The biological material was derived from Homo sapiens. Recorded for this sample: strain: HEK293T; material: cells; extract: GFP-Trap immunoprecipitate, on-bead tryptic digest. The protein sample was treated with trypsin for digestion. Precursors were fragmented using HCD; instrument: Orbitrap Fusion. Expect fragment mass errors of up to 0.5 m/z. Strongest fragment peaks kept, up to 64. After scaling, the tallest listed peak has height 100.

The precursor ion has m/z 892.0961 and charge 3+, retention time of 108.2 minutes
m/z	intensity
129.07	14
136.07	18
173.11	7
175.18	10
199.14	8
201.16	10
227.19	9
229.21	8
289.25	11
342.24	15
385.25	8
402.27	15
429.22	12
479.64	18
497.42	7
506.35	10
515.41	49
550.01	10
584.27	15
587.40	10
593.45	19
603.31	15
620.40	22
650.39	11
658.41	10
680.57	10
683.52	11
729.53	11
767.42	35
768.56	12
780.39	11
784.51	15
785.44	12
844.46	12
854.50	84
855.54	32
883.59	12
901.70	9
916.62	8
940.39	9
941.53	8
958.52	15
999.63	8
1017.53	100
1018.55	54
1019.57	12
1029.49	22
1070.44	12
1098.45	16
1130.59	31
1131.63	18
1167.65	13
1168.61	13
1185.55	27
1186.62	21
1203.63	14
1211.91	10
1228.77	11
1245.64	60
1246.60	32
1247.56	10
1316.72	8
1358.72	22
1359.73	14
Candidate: ATGATQQDANASSLLDIYSFW[+31.9898]LNR, 0.90
PTMs: dioxidation on W21
Formula: C116H176N32O41
Error: -0.2 ppm
Cleavages seen: 16 of 23
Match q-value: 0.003
Protein match: Isoform 3 of Nucleolar and coiled-body phosphoprotein 1 (NOLC1, Q14978-3)
Location: 37-60
Precursor neutral mass: 2673.266 Da
Assigned peaks:
* 136.07 = immonium Y
* 173.11 = b2
* 175.18 = y1
* 289.25 = y2
* 402.27 = y3 or b5
* 515.41 = b11 2+
* 550.01 = b12-H2O 2+
* 593.45 = b13-H2O 2+
* 603.31 = y4-NH3
* 620.40 = y4
* 658.41 = b7
* 767.42 = y5
* 768.56 = y5 iso1
* 780.39 = y12 2+
* 844.46 = b9
* 854.50 = y6
* 855.54 = y6 iso1
* 940.39 = b10-H2O
* 958.52 = b10
* 1017.53 = y7
* 1018.55 = y7 iso1
* 1029.49 = b11
* 1130.59 = y8
* 1131.63 = y8 iso1
* 1185.55 = b13-H2O
* 1186.62 = b13-H2O iso1
* 1203.63 = b13
* 1245.64 = y9
* 1246.60 = y9 iso1
* 1316.72 = b14
* 1358.72 = y10
* 1359.73 = y10 iso1